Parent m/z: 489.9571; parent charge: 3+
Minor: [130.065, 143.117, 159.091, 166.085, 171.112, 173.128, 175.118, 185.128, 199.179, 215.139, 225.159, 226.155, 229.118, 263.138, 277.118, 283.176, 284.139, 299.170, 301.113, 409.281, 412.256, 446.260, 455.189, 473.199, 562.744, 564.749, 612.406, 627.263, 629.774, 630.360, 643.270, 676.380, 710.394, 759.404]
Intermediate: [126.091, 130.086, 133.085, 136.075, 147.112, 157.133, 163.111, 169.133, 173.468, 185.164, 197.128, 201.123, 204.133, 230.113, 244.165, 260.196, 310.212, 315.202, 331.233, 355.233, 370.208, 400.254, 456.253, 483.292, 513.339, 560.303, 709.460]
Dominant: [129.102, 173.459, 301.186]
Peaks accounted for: 301.186 = y3 | 129.102 = y1-H2O | 147.112 = y1 | 513.339 = y5 | 355.233 = y7(2+) | 310.212 = internal PVL | 130.086 = y1-NH3 | 709.460 = y7 | 204.133 = y2 | 400.254 = y4 | 483.292 = b5 | 370.208 = internal GIQA | 409.281 = internal PVLV | 143.117 = a2 | 612.406 = y6 | 630.360 = b6 | 171.112 = b2 | 759.404 = b7 | 283.176 = y3-H2O | 412.256 = b4 | 299.170 = internal GIQ
Possible sequences:
- LGIQAFEPVLVPGK | 99%
Molecular formula: C70H114N16O18
Precursor error: -0.2 ppm
Explained intensity: 43%
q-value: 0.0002
Observed mass: 1466.849 Da

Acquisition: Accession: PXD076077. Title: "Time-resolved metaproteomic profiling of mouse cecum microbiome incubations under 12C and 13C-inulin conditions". Cleavage enzyme: trypsin. Instrument: Orbitrap Fusion; fragmentation: HCD.